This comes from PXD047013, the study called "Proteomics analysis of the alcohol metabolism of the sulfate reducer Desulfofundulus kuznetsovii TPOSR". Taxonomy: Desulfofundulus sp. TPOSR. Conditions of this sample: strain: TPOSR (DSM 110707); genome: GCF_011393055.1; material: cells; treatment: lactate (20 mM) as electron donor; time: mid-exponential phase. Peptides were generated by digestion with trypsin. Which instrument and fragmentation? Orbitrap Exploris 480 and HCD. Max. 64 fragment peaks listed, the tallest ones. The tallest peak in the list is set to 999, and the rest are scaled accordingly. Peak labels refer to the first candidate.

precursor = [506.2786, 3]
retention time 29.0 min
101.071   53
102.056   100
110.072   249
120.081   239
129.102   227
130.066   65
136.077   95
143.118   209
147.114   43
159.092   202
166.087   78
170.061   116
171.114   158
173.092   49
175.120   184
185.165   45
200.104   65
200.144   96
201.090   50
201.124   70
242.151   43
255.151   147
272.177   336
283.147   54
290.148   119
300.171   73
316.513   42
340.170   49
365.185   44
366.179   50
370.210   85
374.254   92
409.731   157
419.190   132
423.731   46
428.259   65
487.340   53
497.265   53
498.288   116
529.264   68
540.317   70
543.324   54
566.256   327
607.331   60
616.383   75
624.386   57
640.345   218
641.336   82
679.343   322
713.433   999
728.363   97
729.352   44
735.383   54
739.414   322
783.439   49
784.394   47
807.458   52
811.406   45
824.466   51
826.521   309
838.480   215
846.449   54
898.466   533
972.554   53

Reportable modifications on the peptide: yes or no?
No, none to report.

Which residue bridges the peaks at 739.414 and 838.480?
The gap is 99.066, which matches valine (V), residue mass 99.068.

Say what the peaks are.
102.056 [imm(E)] | 120.081 [imm(F)] | 175.120 [y1] | 201.090 [y3-H2O++] | 290.148 [y2] | 340.170 [y5++] | 370.210 [b7++] | 419.190 [y3] | 428.259 [b4] | 566.256 [y4] | 640.345 [b6] | 679.343 [y5] | 739.414 [b7] | 838.480 [b8]

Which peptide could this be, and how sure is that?
GTLRPDVVLFEDR
Confidence in the match: confident, 99%
Lower-ranked matches: none in contention

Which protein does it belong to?
protein acetyllysine N-acetyltransferase (SAMN02745219_02950, A0A1M6KR03, Desulfofundulus thermosubterraneus), residues 117 to 129.

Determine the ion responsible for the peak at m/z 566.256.
mz=566.256; ion=y4; description=the last 4 residues (FEDR), charge 1+